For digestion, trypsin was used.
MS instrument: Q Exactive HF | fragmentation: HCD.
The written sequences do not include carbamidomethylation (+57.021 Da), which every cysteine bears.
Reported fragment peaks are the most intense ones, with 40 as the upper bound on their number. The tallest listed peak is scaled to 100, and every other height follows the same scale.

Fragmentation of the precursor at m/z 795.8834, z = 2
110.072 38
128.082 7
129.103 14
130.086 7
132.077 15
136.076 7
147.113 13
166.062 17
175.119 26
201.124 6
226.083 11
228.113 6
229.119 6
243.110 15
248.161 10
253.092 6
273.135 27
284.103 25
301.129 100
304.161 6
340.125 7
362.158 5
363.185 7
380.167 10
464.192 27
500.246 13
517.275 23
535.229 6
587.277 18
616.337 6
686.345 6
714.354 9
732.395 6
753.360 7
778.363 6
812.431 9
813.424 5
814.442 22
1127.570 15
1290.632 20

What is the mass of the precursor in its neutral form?
1589.752 Da; that is (m/z − 1.00728) times 2.

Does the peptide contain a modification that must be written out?
No modifications to list.

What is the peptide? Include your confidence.
* YHYAQELVSHDTK, probability 99%

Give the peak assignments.
110.07 imm. H; 129.10 y1-H2O; 130.09 y1-NH3; 136.08 imm. Y; 147.11 y1; 248.16 y2; 253.09 internal HD; 273.14 a2; 301.13 b2; 340.13 internal SHD; 363.19 y3; 464.19 b3; 500.25 y4; 535.23 b4; 587.28 y5; 686.35 y6; 714.35 y12^2; 1127.57 y10; 1290.63 y11

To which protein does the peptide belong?
60S ribosomal export protein NMD3 (CELE_T25G3.3, Q22792, Caenorhabditis elegans), residues 218 to 230.

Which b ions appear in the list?
b2, b3 and b4.

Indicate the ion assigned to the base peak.
That peak, m/z 301.129, is b2: the first 2 residues (YH), charge 1+.

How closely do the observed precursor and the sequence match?
The calculated value is m/z 795.8810, and the resulting error is +3.0 ppm.